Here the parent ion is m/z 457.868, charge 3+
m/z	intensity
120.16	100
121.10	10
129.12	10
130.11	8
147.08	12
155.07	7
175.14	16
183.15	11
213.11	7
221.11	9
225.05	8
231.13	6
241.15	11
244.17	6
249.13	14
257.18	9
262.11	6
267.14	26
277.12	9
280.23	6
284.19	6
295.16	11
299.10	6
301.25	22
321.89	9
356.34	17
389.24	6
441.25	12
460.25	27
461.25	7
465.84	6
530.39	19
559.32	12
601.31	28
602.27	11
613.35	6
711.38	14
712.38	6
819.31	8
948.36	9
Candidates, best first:
  FFEECDPNKDK [very strong, 99%]
Share of listed intensity explained: 53%
Backbone bonds with an ion: 6 of 10
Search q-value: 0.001
Neutral mass: 1370.582 Da
Residues the ladder does not order: C5-D6, P7-K9
Fragment assignments:
immonium F: 120.16
y5: 601.31
a2: 267.14
y5^2+: 301.25
y9-H2O^2+: 530.39
y1: 147.08
b2: 295.16
y5 isotope: 602.27
y1-H2O: 129.12
b2-H2O: 277.12
y8: 948.36
y7: 819.31
y2: 262.11
y8-H2O^2+: 465.84
y2-H2O: 244.17

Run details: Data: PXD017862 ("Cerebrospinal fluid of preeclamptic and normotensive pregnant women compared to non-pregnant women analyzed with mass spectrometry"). Origin (species): Homo sapiens. The study asks whether pregnancy-related proteins in cerebrospinal fluid are associated with preeclampsia. CSF collected at spinal anesthesia from preeclamptic women, normotensive pregnant women and non-pregnant women was compared by label-free proteomics. Sample conditions: material: cerebrospinal fluid. Digestion: trypsin. For these measurements the instrument was Orbitrap Fusion Lumos and fragmentation was done by HCD. Low-resolution MS/MS; allow 0.5 m/z on fragment masses.